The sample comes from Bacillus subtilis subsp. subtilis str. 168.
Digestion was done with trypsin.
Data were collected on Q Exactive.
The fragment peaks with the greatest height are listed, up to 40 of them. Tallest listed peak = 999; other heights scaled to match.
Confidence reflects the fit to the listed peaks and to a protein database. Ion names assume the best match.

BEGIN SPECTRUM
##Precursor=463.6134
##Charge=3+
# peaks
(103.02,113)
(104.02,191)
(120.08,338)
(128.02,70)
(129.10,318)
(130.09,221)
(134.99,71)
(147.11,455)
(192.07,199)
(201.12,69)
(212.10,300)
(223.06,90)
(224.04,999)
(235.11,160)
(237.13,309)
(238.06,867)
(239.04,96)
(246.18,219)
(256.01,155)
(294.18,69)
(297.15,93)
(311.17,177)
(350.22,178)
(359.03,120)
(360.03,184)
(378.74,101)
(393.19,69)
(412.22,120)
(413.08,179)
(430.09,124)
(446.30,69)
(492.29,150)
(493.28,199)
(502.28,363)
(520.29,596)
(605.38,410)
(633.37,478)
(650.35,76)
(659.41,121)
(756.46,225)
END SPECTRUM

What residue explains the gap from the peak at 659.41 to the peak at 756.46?
gap=97.05; residue=proline (P); residue mass=97.05

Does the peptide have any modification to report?
No, there is none to report.

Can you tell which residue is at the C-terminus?
Lysine, K.

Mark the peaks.
147.11: y1
246.18: y2
446.30: y4
659.41: y6
756.46: y7
378.74: y7²⁺
520.29: b4
633.37: b5
129.10: y1-H2O
130.09: y1-NH3
502.28: b4-H2O
492.29: a4
605.38: a5
311.17: internal PNV
412.22: internal SLPN

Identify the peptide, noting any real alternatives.
RLYSLPNVTVVK
Confidence in the match: firm

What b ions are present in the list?
b4 and b5.